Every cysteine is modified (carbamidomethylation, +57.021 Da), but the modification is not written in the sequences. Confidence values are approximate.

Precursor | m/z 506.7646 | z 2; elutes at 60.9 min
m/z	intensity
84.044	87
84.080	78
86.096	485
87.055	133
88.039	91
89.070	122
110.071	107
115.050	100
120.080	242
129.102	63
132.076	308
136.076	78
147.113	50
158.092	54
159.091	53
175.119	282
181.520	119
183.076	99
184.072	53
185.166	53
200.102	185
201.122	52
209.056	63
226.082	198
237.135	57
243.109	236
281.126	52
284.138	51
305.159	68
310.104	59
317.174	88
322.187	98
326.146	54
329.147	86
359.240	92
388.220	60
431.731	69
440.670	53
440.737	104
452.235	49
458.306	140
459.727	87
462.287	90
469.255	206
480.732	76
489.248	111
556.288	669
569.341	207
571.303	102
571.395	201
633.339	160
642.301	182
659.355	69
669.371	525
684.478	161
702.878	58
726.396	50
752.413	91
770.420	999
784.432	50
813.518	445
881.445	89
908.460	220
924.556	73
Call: NQTLSFFR [secure]
Mods: none | Elemental formula: C46H69N13O13 | Calculated mass: 1011.5138 Da | Matched intensity: 49% | Cleavages seen: 6 of 7 | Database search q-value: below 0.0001 | Taxon: Toxoplasma gondii
Matched peaks:
84.044	87	imm Q-NH3
84.080	78	?
86.096	485	imm L/I
87.055	133	a1
88.039	91	?
89.070	122	?
110.071	107	?
115.050	100	?
120.080	242	imm F
129.102	63	?
132.076	308	?
136.076	78	?
147.113	50	?
158.092	54	y1-NH3
159.091	53	?
175.119	282	y1
181.520	119	?
183.076	99	?
184.072	53	?
185.166	53	?
200.102	185	?
201.122	52	int. LS
209.056	63	?
226.082	198	b2-NH3
237.135	57	?
243.109	236	b2
281.126	52	?
284.138	51	?
305.159	68	y2-NH3
310.104	59	?
317.174	88	?
322.187	98	y2
326.146	54	b3-H2O
329.147	86	?
359.240	92	?
388.220	60	?
431.731	69	?
440.670	53	?
440.737	104	y7-H2O^2
452.235	49	?
458.306	140	?
459.727	87	?
462.287	90	?
469.255	206	y3
480.732	76	?
489.248	111	?
556.288	669	y4
569.341	207	?
571.303	102	?
571.395	201	?
633.339	160	?
642.301	182	?
659.355	69	?
669.371	525	y5
684.478	161	?
702.878	58	?
726.396	50	?
752.413	91	y6-H2O
770.420	999	y6
784.432	50	?
813.518	445	?
881.445	89	y7-NH3
908.460	220	?
924.556	73	?

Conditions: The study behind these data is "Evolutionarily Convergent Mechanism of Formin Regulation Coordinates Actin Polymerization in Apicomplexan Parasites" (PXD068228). The sample originates from Toxoplasma gondii ME49. Sample conditions: strain: ME49; extract: in-gel tryptic digest. Protein cleavage by trypsin. Source instrument: Orbitrap Eclipse.